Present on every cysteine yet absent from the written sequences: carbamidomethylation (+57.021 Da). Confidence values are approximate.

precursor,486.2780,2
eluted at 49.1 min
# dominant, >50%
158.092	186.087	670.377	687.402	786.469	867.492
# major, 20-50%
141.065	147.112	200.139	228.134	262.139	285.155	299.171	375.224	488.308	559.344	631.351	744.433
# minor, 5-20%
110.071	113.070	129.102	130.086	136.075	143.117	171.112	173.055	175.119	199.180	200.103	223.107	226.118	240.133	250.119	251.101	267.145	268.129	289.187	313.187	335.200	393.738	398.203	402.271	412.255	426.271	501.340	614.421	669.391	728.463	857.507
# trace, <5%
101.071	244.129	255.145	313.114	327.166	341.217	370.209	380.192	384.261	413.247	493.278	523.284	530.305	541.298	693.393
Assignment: NAVQALIDK
Chance of being right: 99%
Mods: none; Monoisotopic mass: 970.5447 Da; Error: -3.4 ppm; Share of listed intensity explained: 67%; Cleavages seen: 8 of 8; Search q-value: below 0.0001; Source protein: DGAT1/2-independent enzyme synthesizing storage lipids (TMEM68, Q96MH6); Protein positions: 299-307; Protein's organism: Homo sapiens; Order taken from the database: none
Explained peaks:
147.112 → y1
262.139 → y2
375.224 → y3
488.308 → y4
559.344 → y5
687.402 → y6
786.469 → y7
393.738 → y7++
857.507 → y8
186.087 → b2
285.155 → b3
129.102 → y1-H2O
130.086 → y1-NH3
244.129 → y2-H2O
669.391 → y6-H2O
670.377 → y6-NH3
335.200 → y6-H2O++
267.145 → b3-H2O
268.129 → b3-NH3
693.393 → b7-NH3
158.092 → a2
143.117 → internal AV-CO
171.112 → internal AV
200.103 → internal QA
299.171 → internal AVQ
313.187 → internal QAL
370.209 → internal AVQA
412.255 → internal VQAL
426.271 → internal QALI
101.071 → imm. Q
Probable co-eluting peptide: NLITNLQR [z=2] - y1 175.119, b2 228.134, b3 341.217, y4 530.305, y5 631.351, y6 744.433

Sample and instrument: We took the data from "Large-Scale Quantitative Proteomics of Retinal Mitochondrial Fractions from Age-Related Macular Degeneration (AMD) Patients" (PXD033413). Organism(s): Homo sapiens. Experimental condition: material: retinal pigment epithelium, organelle-enriched fraction; clinical group: no AMD (Minnesota Grading System stage 1). Digestion of the proteins employed trypsin. Spectrometer: Orbitrap Fusion Lumos.